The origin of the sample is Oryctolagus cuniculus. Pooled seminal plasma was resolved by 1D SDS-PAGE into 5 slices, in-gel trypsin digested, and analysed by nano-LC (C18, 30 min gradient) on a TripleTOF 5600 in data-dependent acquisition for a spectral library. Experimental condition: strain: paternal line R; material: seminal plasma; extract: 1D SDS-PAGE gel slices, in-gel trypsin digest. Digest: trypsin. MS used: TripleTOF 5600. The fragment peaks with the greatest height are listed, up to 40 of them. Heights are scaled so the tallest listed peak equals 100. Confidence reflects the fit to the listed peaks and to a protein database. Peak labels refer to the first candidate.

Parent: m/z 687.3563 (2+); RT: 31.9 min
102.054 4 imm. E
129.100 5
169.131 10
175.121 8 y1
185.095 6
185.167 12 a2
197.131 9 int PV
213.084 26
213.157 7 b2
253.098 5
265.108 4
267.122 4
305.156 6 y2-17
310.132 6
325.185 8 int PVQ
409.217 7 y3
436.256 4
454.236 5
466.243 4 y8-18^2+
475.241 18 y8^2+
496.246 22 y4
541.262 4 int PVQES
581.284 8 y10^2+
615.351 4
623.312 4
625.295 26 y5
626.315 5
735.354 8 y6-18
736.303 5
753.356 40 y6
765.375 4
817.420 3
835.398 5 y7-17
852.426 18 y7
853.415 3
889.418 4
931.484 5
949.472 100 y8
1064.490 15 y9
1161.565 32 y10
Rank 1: VIPDPVQESSFR
P(correct): 99%
PTMs: none; Chemical formula: C61H96N16O20; Bond coverage: 9 of 11; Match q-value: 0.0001; Taxon: Oryctolagus cuniculus; Precursor neutral mass: 1372.698 Da; Residues whose order the peaks leave open: V1-I2, S10-F11